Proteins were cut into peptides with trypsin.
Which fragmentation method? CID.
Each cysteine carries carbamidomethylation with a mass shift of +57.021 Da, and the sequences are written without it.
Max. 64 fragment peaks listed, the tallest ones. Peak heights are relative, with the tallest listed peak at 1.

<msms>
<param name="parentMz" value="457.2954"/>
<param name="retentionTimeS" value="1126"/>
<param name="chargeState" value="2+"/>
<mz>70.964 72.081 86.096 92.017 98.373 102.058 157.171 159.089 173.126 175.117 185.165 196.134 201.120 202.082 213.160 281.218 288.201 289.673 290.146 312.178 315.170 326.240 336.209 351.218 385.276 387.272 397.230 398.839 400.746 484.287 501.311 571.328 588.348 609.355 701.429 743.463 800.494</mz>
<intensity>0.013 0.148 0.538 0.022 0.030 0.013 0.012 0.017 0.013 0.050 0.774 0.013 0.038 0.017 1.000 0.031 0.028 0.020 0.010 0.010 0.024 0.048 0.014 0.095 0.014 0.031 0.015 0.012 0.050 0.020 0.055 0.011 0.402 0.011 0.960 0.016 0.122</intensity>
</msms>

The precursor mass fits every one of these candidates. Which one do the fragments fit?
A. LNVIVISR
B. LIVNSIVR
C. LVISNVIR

C, i.e. LVISNVIR. A count of matched b and y ions gives 3 for A, 6 for B and 11 for C.

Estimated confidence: 0.99
Peak identities: 213.16 b2, 701.43 y6, 185.17 a2, 86.10 immonium L/I, 588.35 y5, 72.08 immonium V, 800.49 y7, 351.22 y6^2+, 501.31 y4, 400.75 y7^2+, 175.12 y1, 326.24 b3, 387.27 y3, 288.20 y2, 484.29 y4-NH3, 202.08 internal SN, 609.36 b6-NH3, 571.33 y5-NH3